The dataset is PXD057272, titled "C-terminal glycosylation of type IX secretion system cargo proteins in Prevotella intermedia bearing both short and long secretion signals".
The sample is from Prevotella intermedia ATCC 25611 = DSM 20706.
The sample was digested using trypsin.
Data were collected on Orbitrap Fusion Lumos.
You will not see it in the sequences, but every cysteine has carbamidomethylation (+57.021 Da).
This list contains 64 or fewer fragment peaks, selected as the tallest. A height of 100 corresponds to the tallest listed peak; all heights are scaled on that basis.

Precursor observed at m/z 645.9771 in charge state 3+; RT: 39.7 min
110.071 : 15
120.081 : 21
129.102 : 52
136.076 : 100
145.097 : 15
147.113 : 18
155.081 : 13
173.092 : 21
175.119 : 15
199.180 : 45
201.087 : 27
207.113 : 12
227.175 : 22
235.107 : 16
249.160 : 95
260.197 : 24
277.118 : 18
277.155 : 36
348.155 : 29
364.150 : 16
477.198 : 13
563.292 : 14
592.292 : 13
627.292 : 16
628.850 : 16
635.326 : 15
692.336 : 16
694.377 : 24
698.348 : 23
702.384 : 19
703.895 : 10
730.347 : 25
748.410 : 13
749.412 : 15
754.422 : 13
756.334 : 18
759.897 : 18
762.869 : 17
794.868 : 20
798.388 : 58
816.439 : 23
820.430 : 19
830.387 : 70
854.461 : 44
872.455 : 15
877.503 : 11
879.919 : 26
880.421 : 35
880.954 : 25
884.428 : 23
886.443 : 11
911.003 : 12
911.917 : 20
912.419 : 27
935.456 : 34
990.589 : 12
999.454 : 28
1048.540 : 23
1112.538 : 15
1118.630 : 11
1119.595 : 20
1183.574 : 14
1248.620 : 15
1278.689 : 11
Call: IYAEFEALDKEYAAM(ox)R (near certain)
Modifications: oxidation on M15 | Elemental formula: C87H130N20O28S | Error: +0.5 ppm | Bond coverage: 11 of 15 | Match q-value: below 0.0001 | Observed mass: 1934.909 Da | Order not shown by the fragments: F5-E6, Y12-M15
Ion assignments:
110.071 : 15 = unassigned
120.081 : 21 = imm. F
129.102 : 52 = unassigned
136.076 : 100 = imm. Y
145.097 : 15 = unassigned
147.113 : 18 = unassigned
155.081 : 13 = unassigned
173.092 : 21 = unassigned
175.119 : 15 = y1
199.180 : 45 = unassigned
201.087 : 27 = unassigned
207.113 : 12 = unassigned
227.175 : 22 = unassigned
235.107 : 16 = unassigned
249.160 : 95 = a2
260.197 : 24 = unassigned
277.118 : 18 = unassigned
277.155 : 36 = b2
348.155 : 29 = int AEF
364.150 : 16 = int YAE
477.198 : 13 = int AEFE
563.292 : 14 = y5-CH4SO
592.292 : 13 = y10++
627.292 : 16 = y5
628.850 : 16 = unassigned
635.326 : 15 = unassigned
692.336 : 16 = y6-CH4SO
694.377 : 24 = unassigned
698.348 : 23 = y12-CH4SO++
702.384 : 19 = unassigned
703.895 : 10 = unassigned
730.347 : 25 = y12++
748.410 : 13 = unassigned
749.412 : 15 = unassigned
754.422 : 13 = unassigned
756.334 : 18 = y6
759.897 : 18 = unassigned
762.869 : 17 = y13-CH4SO++
794.868 : 20 = y13++
798.388 : 58 = y14-CH4SO++
816.439 : 23 = unassigned
820.430 : 19 = y7-CH4SO
830.387 : 70 = y14++
854.461 : 44 = unassigned
872.455 : 15 = unassigned
877.503 : 11 = unassigned
879.919 : 26 = y15-CH4SO++
880.421 : 35 = y15-CH4SO++ M+1
880.954 : 25 = unassigned
884.428 : 23 = y7
886.443 : 11 = unassigned
911.003 : 12 = unassigned
911.917 : 20 = y15++
912.419 : 27 = y15++ M+1
935.456 : 34 = y8-CH4SO
990.589 : 12 = unassigned
999.454 : 28 = y8
1048.540 : 23 = y9-CH4SO
1112.538 : 15 = y9
1118.630 : 11 = unassigned
1119.595 : 20 = unassigned
1183.574 : 14 = y10
1248.620 : 15 = y11-CH4SO
1278.689 : 11 = unassigned